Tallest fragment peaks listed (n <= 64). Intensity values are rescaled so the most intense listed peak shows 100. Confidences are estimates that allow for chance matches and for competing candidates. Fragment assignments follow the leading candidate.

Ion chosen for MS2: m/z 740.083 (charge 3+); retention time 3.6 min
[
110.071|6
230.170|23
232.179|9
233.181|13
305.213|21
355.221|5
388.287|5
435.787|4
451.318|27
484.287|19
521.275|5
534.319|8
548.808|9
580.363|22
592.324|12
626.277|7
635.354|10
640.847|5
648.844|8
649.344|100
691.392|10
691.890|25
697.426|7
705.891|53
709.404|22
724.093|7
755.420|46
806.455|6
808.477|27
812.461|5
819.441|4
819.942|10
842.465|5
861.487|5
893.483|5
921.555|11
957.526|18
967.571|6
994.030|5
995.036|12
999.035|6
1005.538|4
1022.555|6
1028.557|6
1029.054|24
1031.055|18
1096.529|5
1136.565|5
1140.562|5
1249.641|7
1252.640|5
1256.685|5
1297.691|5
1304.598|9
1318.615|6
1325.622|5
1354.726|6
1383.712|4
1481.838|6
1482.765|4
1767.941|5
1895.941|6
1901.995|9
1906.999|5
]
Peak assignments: y1 +K(tmtpro) at 451.318, y2 +E at 580.363, y3 +E at 709.404, y4 +V at 808.477, y5 +L at 921.555, b3 +(tmtpro)-K(tmtpro)DD at 967.571, b3^2+ at 484.287, b4^2+ +E at 548.808, b5^2+ +S at 592.324, b6 +N at 1297.691, b6^2+ at 649.344, b7^2+ +L at 705.891, b8^2+ +V at 755.420, b9^2+ +E at 819.942, b10 +E at 1767.941, y3-H2O at 691.392, whole tag at 305.213
Match: (tmtpro)-K(tmtpro)DDESNLVEEK(tmtpro)
Reliability: 0.99
Bond coverage: 8 of 10; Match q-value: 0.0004; Taxon: Homo sapiens; Measured neutral mass: 2217.227 Da; Residues whose order the peaks leave open: K1-D3

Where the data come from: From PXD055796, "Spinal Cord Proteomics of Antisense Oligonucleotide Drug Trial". This one is from Homo sapiens. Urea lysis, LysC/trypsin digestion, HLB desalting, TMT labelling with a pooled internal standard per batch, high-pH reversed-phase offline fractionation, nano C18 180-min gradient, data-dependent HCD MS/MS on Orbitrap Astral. Sample details: run type: fraction series; material: spinal cord tissue; extract: high-pH reversed-phase peptide fraction; fraction: 58. Proteolysis: trypsin. Precursors were fragmented using HCD; instrument: Orbitrap Astral.